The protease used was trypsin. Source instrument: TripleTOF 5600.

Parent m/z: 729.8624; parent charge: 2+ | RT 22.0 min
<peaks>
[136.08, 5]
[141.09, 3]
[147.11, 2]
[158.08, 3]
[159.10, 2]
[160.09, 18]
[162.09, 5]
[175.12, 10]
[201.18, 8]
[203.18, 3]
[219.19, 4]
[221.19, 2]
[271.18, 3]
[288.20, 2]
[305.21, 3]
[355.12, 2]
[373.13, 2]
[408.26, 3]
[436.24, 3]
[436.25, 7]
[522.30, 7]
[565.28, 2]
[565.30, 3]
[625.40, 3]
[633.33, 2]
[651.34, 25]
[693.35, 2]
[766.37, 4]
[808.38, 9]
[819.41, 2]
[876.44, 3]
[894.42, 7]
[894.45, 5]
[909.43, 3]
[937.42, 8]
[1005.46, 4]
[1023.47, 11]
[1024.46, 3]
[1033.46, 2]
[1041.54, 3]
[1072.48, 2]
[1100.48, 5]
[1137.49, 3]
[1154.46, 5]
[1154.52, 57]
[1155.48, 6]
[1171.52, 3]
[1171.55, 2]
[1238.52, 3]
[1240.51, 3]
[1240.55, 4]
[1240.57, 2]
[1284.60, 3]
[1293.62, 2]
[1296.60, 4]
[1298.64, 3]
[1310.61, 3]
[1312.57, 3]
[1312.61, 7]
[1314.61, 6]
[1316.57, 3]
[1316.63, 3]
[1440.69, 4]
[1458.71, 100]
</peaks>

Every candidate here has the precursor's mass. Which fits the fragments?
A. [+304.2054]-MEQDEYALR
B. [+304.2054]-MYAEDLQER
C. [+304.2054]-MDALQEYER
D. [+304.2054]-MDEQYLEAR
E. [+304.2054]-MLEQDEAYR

Answer: A
Matched b and y fragment ions: 15 for A, 4 for B, 4 for C, 6 for D and 4 for E.

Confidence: near certain
Peak annotations:
ion	m/z
Y immonium	136.08
y1	175.12
y2-NH3	271.18
y2	288.20
intact tag	305.21
internal EQD-H2O	355.12
internal EQD	373.13
a1	408.26
b1	436.25
y4	522.30
b2	565.30
y5-H2O	633.33
y5	651.34
b3	693.35
y6	766.37
b4	808.38
y7	894.45
b5	937.42
y8-H2O	1005.46
y8	1023.47
b6	1100.48
b7-NH3	1154.52
b7	1171.52
b8	1284.60
p	1458.71